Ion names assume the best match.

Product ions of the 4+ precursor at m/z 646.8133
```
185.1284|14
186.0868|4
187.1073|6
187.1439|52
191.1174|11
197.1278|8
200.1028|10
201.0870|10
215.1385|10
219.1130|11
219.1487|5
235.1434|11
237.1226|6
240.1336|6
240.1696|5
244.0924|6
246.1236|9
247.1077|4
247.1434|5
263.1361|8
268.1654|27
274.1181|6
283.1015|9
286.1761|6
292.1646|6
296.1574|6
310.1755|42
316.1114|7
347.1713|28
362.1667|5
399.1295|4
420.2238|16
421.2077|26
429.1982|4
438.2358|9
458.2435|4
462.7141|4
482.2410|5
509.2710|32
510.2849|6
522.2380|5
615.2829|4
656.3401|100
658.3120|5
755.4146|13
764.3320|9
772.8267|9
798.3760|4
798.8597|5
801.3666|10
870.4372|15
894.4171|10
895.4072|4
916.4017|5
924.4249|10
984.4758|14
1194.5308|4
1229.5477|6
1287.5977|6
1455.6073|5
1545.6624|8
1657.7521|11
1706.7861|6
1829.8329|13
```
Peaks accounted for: 310.1755 y2, 438.2358 y3, 509.2710 y4, 656.3401 y5, 755.4146 y6, 870.4372 y7, 984.4758 y8, 286.1761 b3, 658.3120 b7, 1829.8329 b16, 292.1646 y2-18, 420.2238 y3-18, 421.2077 y3-17, 268.1654 b3-18, 185.1284 internal-IA, 186.0868 internal-GQ, 187.1439 internal-TI-28, 191.1174 internal-FA-28, 197.1278 internal-TI-18, 200.1028 internal-AQ, 201.0870 internal-AE, 215.1385 internal-TI, 219.1130 internal-FA, 219.1487 internal-VF-28, 244.0924 internal-EN, 247.1434 internal-VF, 316.1114 internal-AED, 347.1713 internal-FAQ, 429.1982 internal-IAED
Assignment: ATIAEDGQKKENEWNDVFAQYK (90%)
Formula: C114H170N30O39
Explained intensity: 69%
Cleavages seen: 9 of 21
Species: Priestia megaterium
Order not fixed by the main ion series: A1-I3, A4-G7, Q8-W14, Y21-K22

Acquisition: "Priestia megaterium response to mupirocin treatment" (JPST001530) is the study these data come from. Sampled organism(s): Priestia megaterium NBRC 15308 = ATCC 14581. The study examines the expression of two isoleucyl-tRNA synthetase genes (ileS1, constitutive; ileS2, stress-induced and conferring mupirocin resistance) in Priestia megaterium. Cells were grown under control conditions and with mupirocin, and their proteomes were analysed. Recorded for this sample: strain: NBRC 15308 (ATCC 14581). The peptides result from digestion with trypsin. Instrument of acquisition: Q Exactive.